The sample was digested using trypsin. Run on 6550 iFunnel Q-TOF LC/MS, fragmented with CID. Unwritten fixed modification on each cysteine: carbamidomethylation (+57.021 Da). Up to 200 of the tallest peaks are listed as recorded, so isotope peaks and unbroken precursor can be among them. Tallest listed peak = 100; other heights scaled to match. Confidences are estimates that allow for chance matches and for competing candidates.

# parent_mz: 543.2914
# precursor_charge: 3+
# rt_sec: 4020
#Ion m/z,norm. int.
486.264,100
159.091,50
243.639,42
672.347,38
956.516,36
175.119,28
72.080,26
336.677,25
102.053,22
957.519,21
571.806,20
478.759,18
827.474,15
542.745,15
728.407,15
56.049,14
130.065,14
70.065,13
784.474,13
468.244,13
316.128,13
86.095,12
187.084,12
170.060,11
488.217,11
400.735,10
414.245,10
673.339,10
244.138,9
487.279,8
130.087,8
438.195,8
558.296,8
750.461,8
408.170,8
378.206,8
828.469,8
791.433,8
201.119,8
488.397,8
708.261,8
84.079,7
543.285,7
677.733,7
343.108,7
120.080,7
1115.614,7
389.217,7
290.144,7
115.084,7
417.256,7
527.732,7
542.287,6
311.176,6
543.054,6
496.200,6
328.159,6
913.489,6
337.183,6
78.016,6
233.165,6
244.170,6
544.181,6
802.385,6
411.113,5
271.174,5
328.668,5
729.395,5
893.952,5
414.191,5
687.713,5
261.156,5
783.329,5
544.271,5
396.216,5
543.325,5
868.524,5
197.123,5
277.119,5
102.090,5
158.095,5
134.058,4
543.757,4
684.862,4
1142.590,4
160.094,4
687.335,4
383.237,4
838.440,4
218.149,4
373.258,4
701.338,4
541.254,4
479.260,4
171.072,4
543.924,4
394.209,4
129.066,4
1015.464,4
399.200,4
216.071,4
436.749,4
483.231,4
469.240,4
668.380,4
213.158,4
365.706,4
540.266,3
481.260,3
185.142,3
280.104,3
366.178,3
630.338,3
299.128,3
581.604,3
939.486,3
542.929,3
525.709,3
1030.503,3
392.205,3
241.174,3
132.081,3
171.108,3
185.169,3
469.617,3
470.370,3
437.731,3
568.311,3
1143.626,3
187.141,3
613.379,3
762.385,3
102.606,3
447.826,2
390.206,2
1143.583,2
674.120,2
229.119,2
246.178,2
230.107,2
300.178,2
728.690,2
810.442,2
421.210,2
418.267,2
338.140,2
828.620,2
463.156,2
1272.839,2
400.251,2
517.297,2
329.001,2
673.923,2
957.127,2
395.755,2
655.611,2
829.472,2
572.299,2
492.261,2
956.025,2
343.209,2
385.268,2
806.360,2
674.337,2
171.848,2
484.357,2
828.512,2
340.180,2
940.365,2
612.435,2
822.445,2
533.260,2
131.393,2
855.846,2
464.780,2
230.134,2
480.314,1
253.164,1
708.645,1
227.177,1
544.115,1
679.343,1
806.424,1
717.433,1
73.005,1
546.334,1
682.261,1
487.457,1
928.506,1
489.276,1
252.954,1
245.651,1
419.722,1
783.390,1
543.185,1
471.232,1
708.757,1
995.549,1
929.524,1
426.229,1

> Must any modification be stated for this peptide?
Negative.

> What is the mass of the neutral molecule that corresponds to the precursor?
Subtract 1.00728 from the m/z and multiply the result by 3: 1626.852 Da.

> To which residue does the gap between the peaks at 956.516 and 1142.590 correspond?
The spacing of 186.074 matches tryptophan (W), whose residue mass is 186.079.

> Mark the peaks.
175.119 y1 +R, 290.144 y2 +D, 389.217 y3 +V, 486.264 y4 +P, 243.639 y4++, 672.347 y5 +W, 336.677 y5++, 1015.464 y8 +DVE, 261.156 b2 +FI, 417.256 b3 +R, 613.379 b5 +PV, 728.407 b6 +D, 827.474 b7 +V, 414.245 b7++, 956.516 b8 +E, 478.759 b8++, 1142.590 b9 +W, 571.806 b9++, 158.095 y1-NH3, 469.240 y4-NH3, 328.159 y5-NH3++, 783.390 y6-H2O, 810.442 b7-NH3, 939.486 b8-NH3, 233.165 a2, 229.119 VE internal, 316.128 EW internal, 540.266 PVDVE internal, 70.065 imm(P), 72.080 imm(V), 86.095 imm(L/I), 120.080 imm(F), 159.091 imm(W), 160.094 imm(W) iso1, 244.138 y4++ iso1, 479.260 b8++ iso1, 957.519 b8 iso1

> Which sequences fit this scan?
FIRPVDVEWPVDR - 99%